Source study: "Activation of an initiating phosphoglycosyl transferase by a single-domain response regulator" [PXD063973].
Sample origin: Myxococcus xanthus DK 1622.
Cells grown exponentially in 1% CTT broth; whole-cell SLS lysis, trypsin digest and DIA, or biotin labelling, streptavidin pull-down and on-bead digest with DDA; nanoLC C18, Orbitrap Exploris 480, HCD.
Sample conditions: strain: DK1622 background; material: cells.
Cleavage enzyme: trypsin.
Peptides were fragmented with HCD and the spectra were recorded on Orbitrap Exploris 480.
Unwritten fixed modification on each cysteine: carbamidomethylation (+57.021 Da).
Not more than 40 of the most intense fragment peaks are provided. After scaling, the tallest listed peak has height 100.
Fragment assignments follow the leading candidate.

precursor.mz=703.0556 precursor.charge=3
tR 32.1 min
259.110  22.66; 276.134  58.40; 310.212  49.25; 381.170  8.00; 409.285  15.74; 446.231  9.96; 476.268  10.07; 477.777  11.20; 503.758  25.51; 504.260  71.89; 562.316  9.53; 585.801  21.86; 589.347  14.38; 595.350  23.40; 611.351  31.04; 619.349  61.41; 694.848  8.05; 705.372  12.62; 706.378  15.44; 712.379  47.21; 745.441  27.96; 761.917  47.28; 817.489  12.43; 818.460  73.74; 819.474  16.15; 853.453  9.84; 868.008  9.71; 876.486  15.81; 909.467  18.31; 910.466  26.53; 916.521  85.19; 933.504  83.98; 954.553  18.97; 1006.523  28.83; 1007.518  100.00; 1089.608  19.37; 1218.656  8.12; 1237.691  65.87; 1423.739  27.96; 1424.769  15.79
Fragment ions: 817.489 y7 | 954.553 y8 +H | 477.777 y8++ | 1237.691 y11 +PSV | 619.349 y11++ | 1423.739 y13 +GE | 712.379 y13++ | 761.917 y14++ +V | 818.460 y15++ +L | 868.008 y16++ +V | 916.521 y17++ +P | 611.351 y17+++ | 276.134 b2 +FQ | 910.466 b17++ | 562.316 y10-NH3++ | 259.110 b2-NH3 | 853.453 b8-NH3 | 694.848 b13-NH3++ | 310.212 int(PVL) | 409.285 int(PVLV) | 595.350 int(PVLVGE)
Peptide: FQPVLVGEPSVHDTISILR (near certain, 99%)
Chemical formula: C96H155N25O28; Calculated mass: 2106.1473 Da; Bonds covered: 9 of 18; Species: Myxococcus xanthus; Stretches of unproven order: F1-Q2, G7-E8, P9-V11, D13-I17, L18-R19